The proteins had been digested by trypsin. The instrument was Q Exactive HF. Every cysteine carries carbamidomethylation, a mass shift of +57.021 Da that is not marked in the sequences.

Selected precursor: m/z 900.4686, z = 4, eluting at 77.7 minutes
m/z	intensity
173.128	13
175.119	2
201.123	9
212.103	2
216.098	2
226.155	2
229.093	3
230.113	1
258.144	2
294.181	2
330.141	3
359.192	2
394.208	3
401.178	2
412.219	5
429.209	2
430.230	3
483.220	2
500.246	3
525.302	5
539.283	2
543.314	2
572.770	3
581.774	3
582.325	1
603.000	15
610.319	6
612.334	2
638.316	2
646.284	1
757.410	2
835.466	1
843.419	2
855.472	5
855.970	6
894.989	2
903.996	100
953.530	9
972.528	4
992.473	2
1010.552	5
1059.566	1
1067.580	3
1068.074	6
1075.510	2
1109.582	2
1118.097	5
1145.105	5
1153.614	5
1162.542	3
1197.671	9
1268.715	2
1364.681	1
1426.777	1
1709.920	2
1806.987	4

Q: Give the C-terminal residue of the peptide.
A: R, that is, arginine.

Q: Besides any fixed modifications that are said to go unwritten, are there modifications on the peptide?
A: No reportable modification.

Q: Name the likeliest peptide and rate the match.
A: TVGTALSSSGMTSIATNNVPPVSSAAPKPTSWAAIAR 0.99

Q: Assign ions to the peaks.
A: 173.128: a2, 175.119: y1, 201.123: b2, 212.103: internal GTA-H2O, 216.098: internal TN, 226.155: internal PK, 229.093: internal NN, 230.113: internal GTA, 258.144: b3, 294.181: internal VPP, 330.141: internal TNN, 359.192: b4, 401.178: internal ATNN, 412.219: b5-H2O, 429.209: internal TNNV, 430.230: b5, 525.302: b6-H2O, 539.283: internal PPVSSA, 543.314: b6, 603.000: y18^3, 612.334: b7-H2O, 757.410: y15^2, 843.419: b10-H2O, 855.472: y17^2, 855.970: y17^2 13C, 894.989: y18-H2O^2, 903.996: y18^2, 953.530: y19^2, 972.528: y9, 992.473: b11, 1010.552: y20^2, 1067.580: y21^2, 1068.074: y21^2 13C, 1075.510: b12-H2O, 1109.582: y22-NH3^2, 1118.097: y22^2, 1145.105: y23-NH3^2, 1153.614: y23^2, 1162.542: b13-H2O, 1197.671: y11, 1268.715: y12, 1364.681: b15, 1426.777: y14, 1709.920: y17, 1806.987: y18

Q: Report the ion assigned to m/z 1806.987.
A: The ion observed at m/z 1806.987 is y18. It represents the last 18 residues (PPVSSAAPKPTSWAAIAR), charge 1+.

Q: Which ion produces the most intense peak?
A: m/z 903.996 = y18^2; the last 18 residues (PPVSSAAPKPTSWAAIAR), charge 2+.